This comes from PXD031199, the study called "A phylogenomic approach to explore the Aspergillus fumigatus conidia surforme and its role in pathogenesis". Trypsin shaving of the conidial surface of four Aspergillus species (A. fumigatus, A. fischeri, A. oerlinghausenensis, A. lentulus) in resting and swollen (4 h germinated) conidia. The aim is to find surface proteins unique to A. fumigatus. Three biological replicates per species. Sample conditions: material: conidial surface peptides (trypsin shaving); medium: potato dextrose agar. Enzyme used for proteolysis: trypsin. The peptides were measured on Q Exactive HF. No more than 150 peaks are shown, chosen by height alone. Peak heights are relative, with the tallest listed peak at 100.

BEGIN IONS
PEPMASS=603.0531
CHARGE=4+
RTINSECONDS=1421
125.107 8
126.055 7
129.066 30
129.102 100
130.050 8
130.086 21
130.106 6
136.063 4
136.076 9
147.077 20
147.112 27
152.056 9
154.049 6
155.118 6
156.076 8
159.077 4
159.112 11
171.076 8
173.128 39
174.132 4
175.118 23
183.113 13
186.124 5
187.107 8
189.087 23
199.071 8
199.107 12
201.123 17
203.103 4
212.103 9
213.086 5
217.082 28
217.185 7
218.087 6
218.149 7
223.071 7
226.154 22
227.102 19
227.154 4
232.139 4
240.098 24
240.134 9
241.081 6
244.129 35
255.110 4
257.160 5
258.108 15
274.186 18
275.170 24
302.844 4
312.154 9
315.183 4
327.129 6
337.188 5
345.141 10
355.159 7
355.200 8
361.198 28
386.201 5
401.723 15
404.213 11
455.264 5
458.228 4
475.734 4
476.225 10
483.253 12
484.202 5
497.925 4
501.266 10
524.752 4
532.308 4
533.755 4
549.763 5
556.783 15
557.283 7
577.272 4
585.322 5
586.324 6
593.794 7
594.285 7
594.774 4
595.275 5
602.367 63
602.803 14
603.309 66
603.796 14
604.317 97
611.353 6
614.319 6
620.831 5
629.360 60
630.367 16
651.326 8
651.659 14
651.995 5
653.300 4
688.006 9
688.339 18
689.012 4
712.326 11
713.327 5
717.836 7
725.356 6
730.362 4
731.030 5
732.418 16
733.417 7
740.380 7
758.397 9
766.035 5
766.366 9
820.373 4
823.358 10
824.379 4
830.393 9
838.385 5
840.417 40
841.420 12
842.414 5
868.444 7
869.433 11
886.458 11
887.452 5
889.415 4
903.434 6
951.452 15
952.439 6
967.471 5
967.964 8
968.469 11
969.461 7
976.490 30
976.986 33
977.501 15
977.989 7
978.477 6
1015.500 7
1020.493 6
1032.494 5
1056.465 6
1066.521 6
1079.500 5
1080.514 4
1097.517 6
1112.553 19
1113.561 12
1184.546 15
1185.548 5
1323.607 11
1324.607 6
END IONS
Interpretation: LSEQPEERAEKPEQEPKEGAK, 99%
PTMs: none
Chemical formula: C101H165N29O39
Mass error: +0.6 ppm
Share of listed intensity explained: 41%
Cleavages seen: 14 of 20
Labelled peaks:
y1-18	129.10
y1-17	130.09
y1-18 13C	130.11
y1	147.11
a2	173.13
a2 13C	174.13
b2-18	183.11
b2	201.12
y2	218.15
int(EGA-18)	240.10
y3-18	257.16
int(EGA)	258.11
y3	275.17
b3-18	312.15
y6^2+	315.18
int(SEQ-18)	327.13
int(SEQ)	345.14
int(EQP)	355.16
y4-18	386.20
y4	404.21
b4	458.23
b8-18^2+	476.23
int(KPEQ)	483.25
int(EQPE)	484.20
y5	532.31
y10^2+	556.78
y10^2+ 13C	557.28
b15^3+	594.29
y6-18	611.35
y11^2+	620.83
y6	629.36
y6 13C	630.37
y17^3+	651.33
y17^3+ 13C	651.66
y17^3+ 13C2	652.00
int(PEERAE)	712.33
int(PEERAE) 13C	713.33
y7-18	740.38
y7	758.40
y20^3+	766.04
y20^3+ 13C	766.37
y8-18	868.44
y8-17	869.43
y8	886.46
b8-18	951.45
b8-17	952.44
y17-18^2+	967.47
y17-17^2+	967.96
y17-17^2+ 13C	968.47
y17^2+	976.49
y17^2+ 13C	976.99
y9	1015.50
y10	1112.55
y10 13C	1113.56